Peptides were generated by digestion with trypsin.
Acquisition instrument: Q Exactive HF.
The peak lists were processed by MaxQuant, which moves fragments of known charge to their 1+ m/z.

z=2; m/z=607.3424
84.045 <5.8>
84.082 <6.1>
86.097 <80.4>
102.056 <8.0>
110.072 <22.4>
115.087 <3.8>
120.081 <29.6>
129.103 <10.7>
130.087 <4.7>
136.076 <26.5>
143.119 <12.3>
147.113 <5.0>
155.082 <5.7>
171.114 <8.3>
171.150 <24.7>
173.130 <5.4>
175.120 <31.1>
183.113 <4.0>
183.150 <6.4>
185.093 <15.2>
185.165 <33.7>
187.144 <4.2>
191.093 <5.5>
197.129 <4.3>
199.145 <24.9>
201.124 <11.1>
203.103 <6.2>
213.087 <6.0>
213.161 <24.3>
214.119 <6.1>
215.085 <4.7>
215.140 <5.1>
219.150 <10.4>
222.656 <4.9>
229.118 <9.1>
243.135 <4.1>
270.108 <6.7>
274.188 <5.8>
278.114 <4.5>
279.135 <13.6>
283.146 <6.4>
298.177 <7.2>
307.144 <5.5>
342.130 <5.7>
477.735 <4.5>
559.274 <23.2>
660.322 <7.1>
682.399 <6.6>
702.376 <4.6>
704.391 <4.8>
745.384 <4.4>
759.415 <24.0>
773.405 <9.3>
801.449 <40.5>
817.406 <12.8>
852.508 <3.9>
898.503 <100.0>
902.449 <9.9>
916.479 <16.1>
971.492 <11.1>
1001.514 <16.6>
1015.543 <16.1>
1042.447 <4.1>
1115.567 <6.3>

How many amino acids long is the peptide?
It has 11 residues.

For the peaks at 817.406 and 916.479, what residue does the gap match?
Here the gap is 99.073, a match for valine (V) with its residue mass of 99.068.

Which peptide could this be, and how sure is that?
VVVVDDEALVR, probability 95%

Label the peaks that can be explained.
m/z 84.045: imm(E-H2O)
m/z 86.097: imm(L/I)
m/z 102.056: imm(E)
m/z 171.150: a2+
m/z 175.120: y1+
m/z 199.145: b2+
m/z 274.188: y2+
m/z 702.376: y6+
m/z 817.406: y7+
m/z 916.479: y8+
m/z 1015.543: y9+

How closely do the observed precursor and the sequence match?
The calculated m/z comes out at 607.3430, for an error of -1.0 ppm.

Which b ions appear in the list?
b2.

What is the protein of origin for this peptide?
Oxygen regulatory protein NreC (nreC7, A0ABY3ZCQ5), residues 4 to 14.

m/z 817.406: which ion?
m/z 817.406 is labelled y7+, which refers to the last 7 residues (DDEALVR), charge 1+.